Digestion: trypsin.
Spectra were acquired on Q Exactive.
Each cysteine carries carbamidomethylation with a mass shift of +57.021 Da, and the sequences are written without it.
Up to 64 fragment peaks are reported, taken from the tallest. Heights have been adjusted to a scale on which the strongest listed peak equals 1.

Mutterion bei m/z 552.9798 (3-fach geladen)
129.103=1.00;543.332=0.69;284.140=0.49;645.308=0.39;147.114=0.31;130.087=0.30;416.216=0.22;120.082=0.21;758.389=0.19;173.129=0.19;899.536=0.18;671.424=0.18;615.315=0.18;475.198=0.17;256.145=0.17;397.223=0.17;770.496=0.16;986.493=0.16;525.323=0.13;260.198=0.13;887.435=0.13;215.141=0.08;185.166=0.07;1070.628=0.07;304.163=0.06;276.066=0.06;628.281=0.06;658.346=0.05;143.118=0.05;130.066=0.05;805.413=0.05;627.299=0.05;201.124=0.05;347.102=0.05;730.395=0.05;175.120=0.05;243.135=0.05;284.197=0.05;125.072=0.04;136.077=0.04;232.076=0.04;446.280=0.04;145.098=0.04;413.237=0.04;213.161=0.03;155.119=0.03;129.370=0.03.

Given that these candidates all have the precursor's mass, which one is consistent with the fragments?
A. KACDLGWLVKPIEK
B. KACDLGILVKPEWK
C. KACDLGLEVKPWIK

Option C, KACDLGLEVKPWIK. Tally of matched b and y ions: 3 for A, 5 for B and 12 for C.

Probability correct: 99%
Marked peaks:
y1-H2O+: 129.103
y1-NH3+: 130.087
y1+: 147.114
LE-CO internal: 215.141
AC internal: 232.076
LE internal: 243.135
PW-CO internal: 256.145
y2+: 260.198
CD internal: 276.066
PW internal: 284.140
LGL internal: 284.197
ACD internal: 347.102
PWI internal: 397.223
y3+: 446.280
b4+: 475.198
y4-H2O+: 525.323
y4+: 543.332
b6-H2O+: 627.299
b6-NH3+: 628.281
b6+: 645.308
y5+: 671.424
a7+: 730.395
b7+: 758.389
y6+: 770.496
b8+: 887.435
y7+: 899.536
b9+: 986.493